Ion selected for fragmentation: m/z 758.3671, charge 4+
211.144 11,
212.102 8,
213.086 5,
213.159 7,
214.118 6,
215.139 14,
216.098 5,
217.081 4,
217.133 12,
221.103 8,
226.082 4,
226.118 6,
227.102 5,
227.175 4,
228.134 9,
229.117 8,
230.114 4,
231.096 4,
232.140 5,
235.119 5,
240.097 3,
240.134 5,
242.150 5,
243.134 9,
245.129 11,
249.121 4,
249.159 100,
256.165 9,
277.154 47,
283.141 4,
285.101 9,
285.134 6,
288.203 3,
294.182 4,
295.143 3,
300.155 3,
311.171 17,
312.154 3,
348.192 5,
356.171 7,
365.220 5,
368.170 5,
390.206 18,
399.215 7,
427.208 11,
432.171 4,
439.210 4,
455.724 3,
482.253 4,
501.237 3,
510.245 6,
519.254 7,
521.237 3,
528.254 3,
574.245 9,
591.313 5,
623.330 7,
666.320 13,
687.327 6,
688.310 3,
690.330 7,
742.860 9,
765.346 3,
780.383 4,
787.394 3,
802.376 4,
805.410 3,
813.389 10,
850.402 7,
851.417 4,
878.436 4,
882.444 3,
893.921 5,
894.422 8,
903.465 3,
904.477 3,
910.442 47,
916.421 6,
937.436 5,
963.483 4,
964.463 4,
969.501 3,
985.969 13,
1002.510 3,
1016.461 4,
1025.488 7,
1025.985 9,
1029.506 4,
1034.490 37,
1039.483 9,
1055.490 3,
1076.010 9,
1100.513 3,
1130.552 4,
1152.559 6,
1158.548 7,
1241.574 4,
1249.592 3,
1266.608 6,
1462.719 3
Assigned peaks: none made
Rank 1: unidentified
Measured neutral mass: 3029.439 Da

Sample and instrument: Proteins were cut into peptides with trypsin. The fragments were produced by HCD.